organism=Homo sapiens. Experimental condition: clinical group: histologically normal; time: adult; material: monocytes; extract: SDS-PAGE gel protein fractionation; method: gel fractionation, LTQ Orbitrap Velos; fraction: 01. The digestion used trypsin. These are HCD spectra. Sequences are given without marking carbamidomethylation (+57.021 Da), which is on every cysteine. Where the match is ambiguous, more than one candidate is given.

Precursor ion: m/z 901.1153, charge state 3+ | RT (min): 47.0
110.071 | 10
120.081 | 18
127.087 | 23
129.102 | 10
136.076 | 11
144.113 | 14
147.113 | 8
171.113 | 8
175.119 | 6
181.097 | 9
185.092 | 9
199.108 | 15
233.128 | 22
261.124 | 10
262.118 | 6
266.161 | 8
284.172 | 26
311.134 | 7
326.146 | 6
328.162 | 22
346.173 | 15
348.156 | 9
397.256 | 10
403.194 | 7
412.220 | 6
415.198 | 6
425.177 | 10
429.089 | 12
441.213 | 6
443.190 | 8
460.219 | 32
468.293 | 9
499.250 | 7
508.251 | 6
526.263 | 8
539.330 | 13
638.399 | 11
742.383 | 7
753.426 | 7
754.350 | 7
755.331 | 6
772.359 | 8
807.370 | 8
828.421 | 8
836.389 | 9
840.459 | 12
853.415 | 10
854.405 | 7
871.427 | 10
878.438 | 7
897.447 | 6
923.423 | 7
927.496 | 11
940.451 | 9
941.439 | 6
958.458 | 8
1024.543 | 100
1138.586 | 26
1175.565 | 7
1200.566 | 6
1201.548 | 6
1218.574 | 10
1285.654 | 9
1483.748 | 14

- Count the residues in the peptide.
  Length: 27 residues.

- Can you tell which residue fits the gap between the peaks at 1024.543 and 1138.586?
  They sit 114.043 apart, and that matches asparagine (N) (residue mass 114.043).

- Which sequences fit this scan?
  (+43.01)-SSKGGPGSAVSPYPTFNPSSDVAALHK [secure]

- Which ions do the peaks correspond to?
  110.071 -> immonium H, 120.081 -> immonium F, 129.102 -> y1-H2O, 136.076 -> immonium Y, 147.113 -> y1, 171.113 -> internal AV, 181.097 -> internal PT-H2O, 185.092 -> internal SP, 199.108 -> internal PT, 233.128 -> internal PY-CO, 261.124 -> internal PY, 262.118 -> internal FN, 266.161 -> y2-H2O, 284.172 -> y2, 328.162 -> b3-H2O, 346.173 -> b3, 348.156 -> internal SPY, 397.256 -> y3, 403.194 -> b4, 412.220 -> y8-NH3++, 443.190 -> b5-NH3, 460.219 -> b5, 468.293 -> y4, 499.250 -> internal PGSAVS, 539.330 -> y5, 638.399 -> y6, 742.383 -> y14++, 753.426 -> y7, 754.350 -> b9-H2O, 755.331 -> b9-NH3, 772.359 -> b9, 840.459 -> y8, 853.415 -> b10-H2O, 854.405 -> b10-NH3, 871.427 -> b10, 927.496 -> y9, 940.451 -> b11-H2O, 941.439 -> b11-NH3, 958.458 -> b11, 1024.543 -> y10, 1138.586 -> y11, 1200.566 -> b13-H2O, 1201.548 -> b13-NH3, 1218.574 -> b13, 1285.654 -> y12, 1483.748 -> y14

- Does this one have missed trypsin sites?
  1 found, after K3.

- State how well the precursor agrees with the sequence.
  From the calculated m/z, 901.1121, an error of +3.6 ppm follows.

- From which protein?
  Annexin A1 (ANXA1, P04083), residues 27 to 53.

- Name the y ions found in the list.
  y1, y2, y3, y4, y5, y6, y7, y8, y9, y10, y11, y12 and y14.